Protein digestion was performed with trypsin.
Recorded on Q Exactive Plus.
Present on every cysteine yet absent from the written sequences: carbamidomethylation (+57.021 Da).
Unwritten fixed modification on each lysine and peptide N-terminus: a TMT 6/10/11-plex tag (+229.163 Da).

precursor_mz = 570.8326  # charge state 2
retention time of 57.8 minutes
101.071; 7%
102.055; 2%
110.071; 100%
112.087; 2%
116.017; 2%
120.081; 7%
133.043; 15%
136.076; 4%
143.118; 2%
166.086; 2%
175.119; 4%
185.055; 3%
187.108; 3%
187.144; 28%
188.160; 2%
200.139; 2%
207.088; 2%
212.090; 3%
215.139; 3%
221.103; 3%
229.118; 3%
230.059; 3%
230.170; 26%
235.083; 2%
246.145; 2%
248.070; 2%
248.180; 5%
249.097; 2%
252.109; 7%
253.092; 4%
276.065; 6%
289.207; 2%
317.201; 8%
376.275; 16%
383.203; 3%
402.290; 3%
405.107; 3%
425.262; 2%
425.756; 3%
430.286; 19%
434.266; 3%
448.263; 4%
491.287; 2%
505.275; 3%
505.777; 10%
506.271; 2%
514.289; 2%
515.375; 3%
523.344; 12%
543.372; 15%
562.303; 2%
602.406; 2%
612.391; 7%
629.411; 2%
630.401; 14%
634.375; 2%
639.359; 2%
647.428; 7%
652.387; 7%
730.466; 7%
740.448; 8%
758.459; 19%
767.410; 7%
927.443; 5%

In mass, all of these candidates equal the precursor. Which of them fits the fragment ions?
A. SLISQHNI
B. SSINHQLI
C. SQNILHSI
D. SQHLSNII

The peptide is SLISQHNI (A).

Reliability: 99%
Peak assignments: 110.07 H immonium | 230.17 cleaved tag | 758.46 b5 | 430.29 b2 | 543.37 b3 | 630.40 b4 | 740.45 b5-H2O | 317.20 b1 | 101.07 Q immonium | 730.47 a5 | 612.39 b4-H2O | 252.11 internal-HN | 448.26 b6++ | 515.38 a3 | 402.29 a2 | 229.12 y2-NH3 | 383.20 y3 | 246.15 y2 | 602.41 a4 | 289.21 a1